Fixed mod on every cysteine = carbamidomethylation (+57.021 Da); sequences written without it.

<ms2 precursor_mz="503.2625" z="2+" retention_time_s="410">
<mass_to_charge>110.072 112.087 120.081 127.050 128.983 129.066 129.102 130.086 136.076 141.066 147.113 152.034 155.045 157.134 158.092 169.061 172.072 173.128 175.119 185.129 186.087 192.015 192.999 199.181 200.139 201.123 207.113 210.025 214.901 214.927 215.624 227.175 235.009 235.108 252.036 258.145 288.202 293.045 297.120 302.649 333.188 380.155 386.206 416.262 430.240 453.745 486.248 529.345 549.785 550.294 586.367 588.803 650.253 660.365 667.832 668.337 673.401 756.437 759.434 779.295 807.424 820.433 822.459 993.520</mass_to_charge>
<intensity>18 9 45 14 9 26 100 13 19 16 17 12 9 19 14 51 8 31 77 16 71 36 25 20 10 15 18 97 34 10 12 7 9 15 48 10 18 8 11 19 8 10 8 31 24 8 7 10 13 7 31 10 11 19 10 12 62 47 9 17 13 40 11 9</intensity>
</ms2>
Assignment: GQM(ox)SGIQLR (near certain)
Protein match: Thioredoxin reductase (LOC100829068, A0A0Q3NCX3)
Location: 291-299
Organism: Brachypodium distachyon
Residues the ladder does not order: G1-Q2
Fragment annotation: imm R-NH3 = 112.087, a2 = 158.092, b2-NH3 = 169.061, y1 = 175.119, b2 = 186.087, SGI internal = 258.145, y2 = 288.202, SGIQ internal = 386.206, y3 = 416.262, y4 = 529.345, y5 = 586.367, y6 = 673.401, y7-CH4SO = 756.437, y7 = 820.433

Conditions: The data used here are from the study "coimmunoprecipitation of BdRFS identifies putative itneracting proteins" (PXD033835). Biological source: Brachypodium distachyon. Co-IP eluates run briefly on 12.5% SDS-PAGE, excised as single band, reduced, alkylated, in-gel trypsin digested; nanoLC on C18 PepMap 25 cm, 30 min gradient; Q Exactive HF-X top-15 DDA with HCD. Recorded for this sample: material: leaf; health: healthy; extract: co-immunoprecipitation eluate, in-gel trypsin digest. For digestion, trypsin was used. The experiment used HCD for fragmentation.